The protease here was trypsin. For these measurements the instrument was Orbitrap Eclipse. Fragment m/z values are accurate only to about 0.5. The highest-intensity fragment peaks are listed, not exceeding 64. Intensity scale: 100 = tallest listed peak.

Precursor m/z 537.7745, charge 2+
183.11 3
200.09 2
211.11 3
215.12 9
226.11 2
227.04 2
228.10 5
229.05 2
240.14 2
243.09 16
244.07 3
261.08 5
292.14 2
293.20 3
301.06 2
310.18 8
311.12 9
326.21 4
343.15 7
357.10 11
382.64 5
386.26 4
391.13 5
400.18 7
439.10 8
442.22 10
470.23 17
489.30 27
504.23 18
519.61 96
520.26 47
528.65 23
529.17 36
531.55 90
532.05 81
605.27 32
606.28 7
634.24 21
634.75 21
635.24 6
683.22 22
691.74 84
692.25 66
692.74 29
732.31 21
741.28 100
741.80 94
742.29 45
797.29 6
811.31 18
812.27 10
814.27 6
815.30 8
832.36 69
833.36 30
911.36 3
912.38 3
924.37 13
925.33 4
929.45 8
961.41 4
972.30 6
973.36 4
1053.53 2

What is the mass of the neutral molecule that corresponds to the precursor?
1073.534 Da, which is the difference m/z − 1.00728 multiplied by 2.

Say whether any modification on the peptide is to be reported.
None.

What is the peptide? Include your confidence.
LENLTNENK, 0.99

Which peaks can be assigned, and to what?
261.08  y2
504.23  y4
605.27  y5
832.36  y7
961.41  y8
243.09  b2
357.10  b3
470.23  b4
815.30  y7-NH3
797.29  b7-NH3
911.36  b8-NH3
215.12  a2
442.22  a4
529.17  precursor-H2O++
606.28  y5 iso1
833.36  y7 iso1

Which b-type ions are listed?
b2, b3 and b4.

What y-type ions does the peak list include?
y2, y4, y5, y7 and y8.